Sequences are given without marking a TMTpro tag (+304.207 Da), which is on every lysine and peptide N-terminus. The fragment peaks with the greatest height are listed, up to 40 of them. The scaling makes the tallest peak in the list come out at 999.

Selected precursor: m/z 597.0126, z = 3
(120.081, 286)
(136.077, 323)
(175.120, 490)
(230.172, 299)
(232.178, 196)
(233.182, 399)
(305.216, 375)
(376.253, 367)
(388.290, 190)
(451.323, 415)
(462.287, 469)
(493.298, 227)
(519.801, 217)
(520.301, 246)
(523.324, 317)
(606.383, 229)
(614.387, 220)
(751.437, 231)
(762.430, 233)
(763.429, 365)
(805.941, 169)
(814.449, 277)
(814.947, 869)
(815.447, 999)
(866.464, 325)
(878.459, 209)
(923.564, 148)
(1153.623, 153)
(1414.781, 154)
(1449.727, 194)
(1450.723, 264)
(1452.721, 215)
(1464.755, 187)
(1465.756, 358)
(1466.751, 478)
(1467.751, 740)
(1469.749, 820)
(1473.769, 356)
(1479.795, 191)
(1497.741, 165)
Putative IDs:
- AFLDDTNTKR (prob. 99%)
Molecular formula: C66[13C]14H131N17[15N]4O24
Precursor error: +7.4 ppm
Share of listed intensity explained: 27%
From protein: Dedicator of cytokinesis protein 9 (Dock9, Q8BIK4)
Residues: 1984-1993
Precursor neutral mass: 1788.016 Da
Residues the ladder does not order: T6-K9
Matched peaks: 175.120 = y1; 923.564 = y5; 462.287 = y5^2+; 519.801 = y6^2+; 1153.623 = y7; 376.253 = b1; 523.324 = b2; 751.437 = b4; 866.464 = b5; 120.081 = immonium F; 305.216 = cleaved tag; 520.301 = y6^2+ M+1

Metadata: Sample species: Mus musculus. Protein digestion was performed with trypsin. Fragment spectra were generated by HCD and measured on Orbitrap Exploris 480.